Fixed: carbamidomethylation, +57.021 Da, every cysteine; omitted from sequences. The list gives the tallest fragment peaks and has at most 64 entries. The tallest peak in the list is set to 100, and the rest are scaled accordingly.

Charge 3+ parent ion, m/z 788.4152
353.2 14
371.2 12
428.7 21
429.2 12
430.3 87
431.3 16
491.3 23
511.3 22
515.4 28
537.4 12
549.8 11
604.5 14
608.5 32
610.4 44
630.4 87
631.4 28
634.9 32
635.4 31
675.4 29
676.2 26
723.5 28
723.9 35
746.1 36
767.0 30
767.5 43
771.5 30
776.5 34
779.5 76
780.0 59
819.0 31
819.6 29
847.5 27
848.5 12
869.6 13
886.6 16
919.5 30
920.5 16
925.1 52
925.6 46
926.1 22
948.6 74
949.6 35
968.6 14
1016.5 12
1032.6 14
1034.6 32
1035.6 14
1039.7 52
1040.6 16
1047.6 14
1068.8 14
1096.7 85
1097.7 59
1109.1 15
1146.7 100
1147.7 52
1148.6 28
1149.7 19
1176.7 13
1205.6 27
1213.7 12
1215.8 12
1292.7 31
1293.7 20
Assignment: RIRDEADNGAPTVVAAPDSPLAK (very strong)
Modified residues: none
Monoisotopic mass: 2362.2241 Da
Bonds covered: 10 of 22
Neutral mass: 2362.224 Da
Order not shown by the fragments: R1-I2, R3-E5, N8-A10, P11-V14, S19-A22
What each peak is: b6++ 371.2, b7++ 428.7, y5 515.4, b10++ 549.8, y6 630.4, y6 iso1 631.4, b6-H2O 723.5, b16++ 819.0, y18++ 847.5, y9 869.6, b18++ 925.1, y10 or b19++ 968.6, y21++ 1047.6, b22++ 1109.1

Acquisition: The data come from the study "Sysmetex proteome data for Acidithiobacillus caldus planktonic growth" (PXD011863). The origin of the sample is Acidithiobacillus caldus. The sample: material: planktonic cells. The proteins had been digested by trypsin. Tandem mass spectra were obtained on LTQ Orbitrap Elite. Low-resolution MS/MS; allow 0.5 m/z on fragment masses.